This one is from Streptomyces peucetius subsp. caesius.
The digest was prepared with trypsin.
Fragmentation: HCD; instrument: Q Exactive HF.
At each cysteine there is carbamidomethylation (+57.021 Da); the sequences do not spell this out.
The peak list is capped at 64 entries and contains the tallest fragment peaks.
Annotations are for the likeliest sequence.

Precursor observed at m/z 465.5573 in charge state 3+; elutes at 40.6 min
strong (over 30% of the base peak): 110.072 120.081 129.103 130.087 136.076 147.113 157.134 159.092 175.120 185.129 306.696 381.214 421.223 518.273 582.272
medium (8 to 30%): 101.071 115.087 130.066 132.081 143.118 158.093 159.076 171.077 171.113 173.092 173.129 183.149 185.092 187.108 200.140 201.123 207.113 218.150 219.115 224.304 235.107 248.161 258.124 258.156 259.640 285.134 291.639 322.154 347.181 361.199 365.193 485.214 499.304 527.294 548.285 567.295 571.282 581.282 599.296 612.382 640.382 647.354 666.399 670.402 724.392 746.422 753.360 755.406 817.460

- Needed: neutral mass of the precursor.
  1393.650 Da [(m/z − 1.00728) × 3].

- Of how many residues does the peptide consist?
  11 residues long.

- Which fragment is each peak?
  175.120,y1 +R
322.154,y2 +M[+15.9949]
485.214,y3 +Y
582.272,y4 +P
291.639,y4(2+)
365.193,b3 +NLH
599.296,b5 +FS
158.093,y1-NH3
258.156,y2-CH4SO
518.273,y4-CH4SO
259.640,y4-CH4SO(2+)
347.181,b3-H2O
581.282,b5-H2O
200.140,a2
110.072,immonium H
120.081,immonium F
136.076,immonium Y

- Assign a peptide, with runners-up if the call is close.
  - NLHFSVDPYM[+15.9949]R (very strong)
Probably co-isolated: ALREGLDAWYAK [z=3] - y1 147.113, b2 185.129, y2 218.150, y3 381.214, b5 527.294, y4 567.295, b6 640.382, y6 753.360, b7 755.406